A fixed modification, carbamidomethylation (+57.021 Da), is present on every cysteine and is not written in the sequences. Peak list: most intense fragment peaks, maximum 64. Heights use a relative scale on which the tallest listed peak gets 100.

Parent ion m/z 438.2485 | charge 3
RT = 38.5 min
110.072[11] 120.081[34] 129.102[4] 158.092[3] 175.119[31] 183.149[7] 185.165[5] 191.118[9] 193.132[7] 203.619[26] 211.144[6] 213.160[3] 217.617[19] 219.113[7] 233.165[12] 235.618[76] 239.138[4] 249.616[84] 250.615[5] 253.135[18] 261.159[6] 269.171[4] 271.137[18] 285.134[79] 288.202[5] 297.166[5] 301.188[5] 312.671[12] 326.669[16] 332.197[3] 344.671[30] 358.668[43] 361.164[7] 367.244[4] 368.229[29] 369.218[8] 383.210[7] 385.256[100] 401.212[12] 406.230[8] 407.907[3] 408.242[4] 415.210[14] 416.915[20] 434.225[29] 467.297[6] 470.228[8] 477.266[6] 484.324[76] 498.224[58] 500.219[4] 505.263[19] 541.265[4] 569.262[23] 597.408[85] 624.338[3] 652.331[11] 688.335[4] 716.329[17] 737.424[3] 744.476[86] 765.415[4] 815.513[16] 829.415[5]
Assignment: RGM[Oxidation]HAFIVPIR (99%)
Modifications: oxidation on M3; Elemental formula: C59H97N19O13S; Monoisotopic mass: 1311.7234 Da; Precursor mass error: +0.2 ppm; Explained intensity: 77%; Backbone bonds with an ion: 8 of 10; Taxon: Homo sapiens; Precursor neutral mass: 1311.724 Da; Order not fixed by the main ion series: R1-M3
Ions assigned:
| m/z | ion |
|---|---|
| 175.119 | y1 |
| 288.202 | y2 |
| 385.256 | y3 |
| 193.132 | y3++ |
| 484.324 | y4 |
| 597.408 | y5 |
| 744.476 | y6 |
| 815.513 | y7 |
| 361.164 | b3 |
| 498.224 | b4 |
| 249.616 | b4++ |
| 569.262 | b5 |
| 285.134 | b5++ |
| 716.329 | b6 |
| 358.668 | b6++ |
| 829.415 | b7 |
| 415.210 | b7++ |
| 158.092 | y1-NH3 |
| 367.244 | y3-H2O |
| 368.229 | y3-NH3 |
| 467.297 | y4-NH3 |
| 297.166 | b3-CH4SO |
| 434.225 | b4-CH4SO |
| 505.263 | b5-CH4SO |
| 652.331 | b6-CH4SO |
| 765.415 | b7-CH4SO |
| 470.228 | a4 |
| 541.265 | a5 |
| 688.335 | a6 |
| 416.915 | prec-CH4SO+++ |
| 183.149 | internal PI-CO |
| 185.165 | internal IV-CO |
| 191.118 | internal AF-CO |
| 211.144 | internal PI |
| 213.160 | internal IV |
| 219.113 | internal AF |
| 233.165 | internal FI-CO |
| 261.159 | internal FI |
| 332.197 | internal AFI |
| 110.072 | immonium H |
| 120.081 | immonium F |

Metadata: Material from Homo sapiens was analysed. The protease used was trypsin. Fragmentation | HCD.